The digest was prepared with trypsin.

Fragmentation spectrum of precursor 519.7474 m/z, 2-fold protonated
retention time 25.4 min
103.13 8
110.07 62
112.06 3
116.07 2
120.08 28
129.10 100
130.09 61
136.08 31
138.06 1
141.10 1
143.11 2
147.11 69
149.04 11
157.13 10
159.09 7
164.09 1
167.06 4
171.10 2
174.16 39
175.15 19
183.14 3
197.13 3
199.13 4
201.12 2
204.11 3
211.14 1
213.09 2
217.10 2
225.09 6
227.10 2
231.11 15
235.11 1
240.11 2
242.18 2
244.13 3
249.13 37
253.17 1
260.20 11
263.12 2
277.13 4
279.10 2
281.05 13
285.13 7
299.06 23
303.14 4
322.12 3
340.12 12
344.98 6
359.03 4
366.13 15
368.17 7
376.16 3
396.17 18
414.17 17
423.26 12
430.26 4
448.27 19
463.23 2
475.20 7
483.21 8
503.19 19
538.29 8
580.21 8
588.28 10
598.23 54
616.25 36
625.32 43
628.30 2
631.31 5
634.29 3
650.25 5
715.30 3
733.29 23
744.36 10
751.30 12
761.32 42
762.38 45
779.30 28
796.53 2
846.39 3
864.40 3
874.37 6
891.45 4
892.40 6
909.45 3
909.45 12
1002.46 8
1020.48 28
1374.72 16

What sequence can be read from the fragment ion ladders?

The neutral mass calculated from the precursor m/z 519.7474 and charge 2+ is 1037.480 Da.

Take water plus a proton (19.018) as the start and read the y series from the C-terminus:
y1 147.11: +128.09 = K
y2 260.20: +113.09 = L/I
y3 423.26: +163.06 = Y
y4 538.29: +115.03 = D
y5 625.32: +87.03 = S
y6 762.38: +137.06 = H
y7 909.45: +147.07 = F
MH+ minus the last y ion: 129.04 = E

Spectrum assigned to EFHSDYIK (calc. 1037.482 Da). The mass differences alone cannot distinguish L from I.

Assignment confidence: confident
Ion assignments:
immonium H: 110.07
immonium F: 120.08
y1-18: 129.10
y1-17: 130.09
immonium Y: 136.08
y1: 147.11
y2: 260.20
internal DY: 279.10
internal FH: 285.13
b3-18: 396.17
y3: 423.26
internal HSDY: 503.19
y4: 538.29
b5-18: 598.23
y5: 625.32
a6: 751.30
y6: 762.38
b6: 779.30
b7-18: 874.37
y7: 909.45